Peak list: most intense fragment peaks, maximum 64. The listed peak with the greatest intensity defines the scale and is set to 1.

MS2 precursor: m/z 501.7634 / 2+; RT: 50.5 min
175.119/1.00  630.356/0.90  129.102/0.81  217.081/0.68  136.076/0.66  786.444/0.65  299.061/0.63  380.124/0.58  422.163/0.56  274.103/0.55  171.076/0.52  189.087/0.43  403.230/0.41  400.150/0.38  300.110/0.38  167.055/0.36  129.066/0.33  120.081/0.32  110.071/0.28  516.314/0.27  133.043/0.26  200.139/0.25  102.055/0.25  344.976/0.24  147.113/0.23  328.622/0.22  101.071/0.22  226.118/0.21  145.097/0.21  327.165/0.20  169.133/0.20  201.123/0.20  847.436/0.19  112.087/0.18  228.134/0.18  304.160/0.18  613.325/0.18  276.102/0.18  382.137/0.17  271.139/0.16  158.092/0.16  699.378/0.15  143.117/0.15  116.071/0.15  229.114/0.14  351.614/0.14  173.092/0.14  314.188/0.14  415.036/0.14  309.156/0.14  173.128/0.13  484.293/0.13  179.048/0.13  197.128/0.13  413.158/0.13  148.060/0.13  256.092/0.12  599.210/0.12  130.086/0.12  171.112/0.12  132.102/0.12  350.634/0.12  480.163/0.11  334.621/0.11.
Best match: TDGVNIVER (confident)
Elemental formula: C41H71N13O16
Backbone bonds with an ion: 7 of 8
Observed mass: 1001.512 Da
Cleavage: one end was not made by the enzyme
Stretches of unproven order: T1-D2
Peak labels: 102.055 is imm. E, 112.087 is imm. R-NH3, 158.092 is y1-NH3, 175.119 is y1, 189.087 is a2, 217.081 is b2, 256.092 is b3-H2O, 271.139 is int GVN, 274.103 is b3, 304.160 is y2, 403.230 is y3, 516.314 is y4, 613.325 is y5-NH3, 630.356 is y5, 786.444 is y7

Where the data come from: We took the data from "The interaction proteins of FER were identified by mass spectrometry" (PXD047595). This one is from Arabidopsis thaliana. Protein cleavage by trypsin. The instrument was Q Exactive Plus, and the fragmentation method was HCD.